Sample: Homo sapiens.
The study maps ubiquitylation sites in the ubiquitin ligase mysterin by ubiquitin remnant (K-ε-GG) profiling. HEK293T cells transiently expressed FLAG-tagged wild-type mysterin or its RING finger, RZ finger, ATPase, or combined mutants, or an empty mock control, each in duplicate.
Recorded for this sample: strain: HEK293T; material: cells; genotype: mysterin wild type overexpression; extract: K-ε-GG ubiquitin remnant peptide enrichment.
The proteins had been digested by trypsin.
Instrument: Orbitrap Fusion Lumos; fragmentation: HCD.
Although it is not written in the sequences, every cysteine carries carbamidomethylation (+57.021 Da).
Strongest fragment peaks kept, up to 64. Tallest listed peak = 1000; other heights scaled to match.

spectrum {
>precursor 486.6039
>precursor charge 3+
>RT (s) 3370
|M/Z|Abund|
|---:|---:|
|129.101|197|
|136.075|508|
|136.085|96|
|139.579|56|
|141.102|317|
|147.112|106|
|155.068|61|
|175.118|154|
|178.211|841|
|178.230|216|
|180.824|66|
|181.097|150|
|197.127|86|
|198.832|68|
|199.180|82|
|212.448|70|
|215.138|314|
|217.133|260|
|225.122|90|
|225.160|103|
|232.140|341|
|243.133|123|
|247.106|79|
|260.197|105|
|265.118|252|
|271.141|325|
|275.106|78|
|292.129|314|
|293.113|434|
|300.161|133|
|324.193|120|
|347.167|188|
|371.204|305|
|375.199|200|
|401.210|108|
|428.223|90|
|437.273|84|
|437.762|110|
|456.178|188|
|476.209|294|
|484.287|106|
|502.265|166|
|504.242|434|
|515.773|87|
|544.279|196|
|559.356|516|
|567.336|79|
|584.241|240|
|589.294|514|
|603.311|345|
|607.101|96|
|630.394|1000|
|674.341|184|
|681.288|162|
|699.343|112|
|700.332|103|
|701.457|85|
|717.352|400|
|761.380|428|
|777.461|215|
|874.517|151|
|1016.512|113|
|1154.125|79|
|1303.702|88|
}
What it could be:
#1 ELVLK[GG]SAVEAER | almost certain
Elemental formula: C62H108N18O22
Precursor error: +0.9 ppm
Intensity explained: 19%
Organism: Homo sapiens
Measured neutral mass: 1456.790 Da
Stretches of unproven order: E1-L2, V3-L4, A10-E11
Fragment assignments: 175.118 (y1), 215.138 (a2), 225.122 (b2-H2O), 243.133 (b2), 324.193 (b3-H2O), 375.199 (y3), 437.273 (b4-H2O), 502.265 (y8++), 504.242 (y4), 603.311 (y5), 674.341 (y6), 761.380 (y7)